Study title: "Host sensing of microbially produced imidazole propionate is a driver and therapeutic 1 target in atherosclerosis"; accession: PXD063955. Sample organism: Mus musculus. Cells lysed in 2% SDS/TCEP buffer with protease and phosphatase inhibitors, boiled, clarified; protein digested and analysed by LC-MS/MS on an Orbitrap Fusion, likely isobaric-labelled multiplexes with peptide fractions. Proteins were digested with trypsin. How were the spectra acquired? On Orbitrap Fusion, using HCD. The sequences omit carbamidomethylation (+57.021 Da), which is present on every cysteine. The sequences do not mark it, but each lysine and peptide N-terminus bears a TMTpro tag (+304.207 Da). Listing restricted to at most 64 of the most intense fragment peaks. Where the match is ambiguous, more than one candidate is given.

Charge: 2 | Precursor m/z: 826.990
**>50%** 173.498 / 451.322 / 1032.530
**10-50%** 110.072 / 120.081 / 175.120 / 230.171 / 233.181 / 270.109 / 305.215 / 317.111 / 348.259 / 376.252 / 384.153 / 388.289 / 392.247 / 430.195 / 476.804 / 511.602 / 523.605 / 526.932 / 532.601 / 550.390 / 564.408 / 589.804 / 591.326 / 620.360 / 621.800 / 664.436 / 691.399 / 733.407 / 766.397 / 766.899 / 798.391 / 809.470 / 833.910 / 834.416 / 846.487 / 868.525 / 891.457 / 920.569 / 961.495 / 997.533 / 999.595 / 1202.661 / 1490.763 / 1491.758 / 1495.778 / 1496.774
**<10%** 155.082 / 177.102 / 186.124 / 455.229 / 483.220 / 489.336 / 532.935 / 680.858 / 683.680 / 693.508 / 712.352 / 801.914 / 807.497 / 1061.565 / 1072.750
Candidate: ALEDINELK
Reliability: high
Modified residues: only the fixed ones | Theoretical neutral mass: 1651.9642 Da | Share of listed intensity explained: 22% | Bonds covered: 6 of 8 | Taxon: Mus musculus | Measured neutral mass: 1651.965 Da
Peak identities: y1 +K 451.322, y2 +L 564.408, y4 +NE 807.497, y5 +I 920.569, b1 +A 376.252, b2 +L 489.336, b4 +ED 733.407, b5 +I 846.487, b8 +NEL 1202.661, a1 348.259, whole tag 305.215
Apparently also in the isolation window: SLDAPSWPGVYR (2+, m/z 826.44): y1 175.120, y5 591.326, b3 620.360, b4 691.399, y8 961.495, y9 1032.530, b7 1061.565